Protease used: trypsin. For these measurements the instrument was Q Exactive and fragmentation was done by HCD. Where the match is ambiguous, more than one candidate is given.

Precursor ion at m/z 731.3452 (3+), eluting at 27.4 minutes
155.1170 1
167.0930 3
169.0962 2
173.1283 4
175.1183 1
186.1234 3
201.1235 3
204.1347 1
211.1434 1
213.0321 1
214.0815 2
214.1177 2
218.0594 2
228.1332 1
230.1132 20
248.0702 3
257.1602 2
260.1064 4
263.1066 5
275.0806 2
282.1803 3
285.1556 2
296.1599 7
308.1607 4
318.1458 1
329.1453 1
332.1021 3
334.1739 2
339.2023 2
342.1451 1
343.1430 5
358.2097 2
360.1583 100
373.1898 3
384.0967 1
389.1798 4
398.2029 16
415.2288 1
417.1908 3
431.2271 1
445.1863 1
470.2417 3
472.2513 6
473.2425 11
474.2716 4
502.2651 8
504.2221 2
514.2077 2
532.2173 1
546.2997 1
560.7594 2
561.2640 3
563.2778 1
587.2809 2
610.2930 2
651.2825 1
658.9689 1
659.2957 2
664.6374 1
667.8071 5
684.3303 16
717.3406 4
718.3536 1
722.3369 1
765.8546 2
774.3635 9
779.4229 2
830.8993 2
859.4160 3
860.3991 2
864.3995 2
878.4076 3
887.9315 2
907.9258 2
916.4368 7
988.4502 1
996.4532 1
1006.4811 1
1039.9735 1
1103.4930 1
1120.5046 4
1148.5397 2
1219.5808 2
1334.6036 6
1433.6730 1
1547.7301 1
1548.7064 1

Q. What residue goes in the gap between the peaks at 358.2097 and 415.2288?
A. The step is 57.0191; glycine (G) has residue mass 57.0215 and matches it.

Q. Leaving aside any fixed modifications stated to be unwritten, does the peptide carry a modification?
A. Yes, this peptide has carbamidomethylation on C3 and carbamidomethylation on H14.

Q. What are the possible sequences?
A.
1. ISC(cam)GGGINVDVNQH(cam)PDGGPGGK 0.90

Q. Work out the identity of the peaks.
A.
  684.3303 y8
  398.2029 y5-NH3
  774.3635 y15^2
  916.4368 y19^2
  472.2513 y6
  1334.6036 y13
  667.8071 y13^2
  343.1430 b3-H2O
  717.3406 y14^2
  1120.5046 y11
  173.1283 a2
  878.4076 y9
  332.1021 int C(cam)GGG
  186.1234 y2-H2O
  201.1235 b2
  859.4160 y17^2
  358.2097 y4
  887.9315 y18^2
  610.2930 y12^2
  830.8993 y16^2
  275.0806 int C(cam)GG
  1219.5808 y12
  765.8546 y15-NH3^2
  587.2809 y7
  560.7594 y11^2
  659.2957 y13-NH3^2
  514.2077 b6-H2O
  860.3991 y9-H2O
  504.2221 a6
  285.1556 int GIN
  907.9258 y19-NH3^2
  329.1453 int NVD
  996.4532 y20^2
  532.2173 b6
  1433.6730 y14
  1039.9735 y21^2
  664.6374 y20^3
  1547.7301 y15
  988.4502 y10-H2O
  1103.4930 y11-NH3
  204.1347 y2
  415.2288 y5
  228.1332 int GGI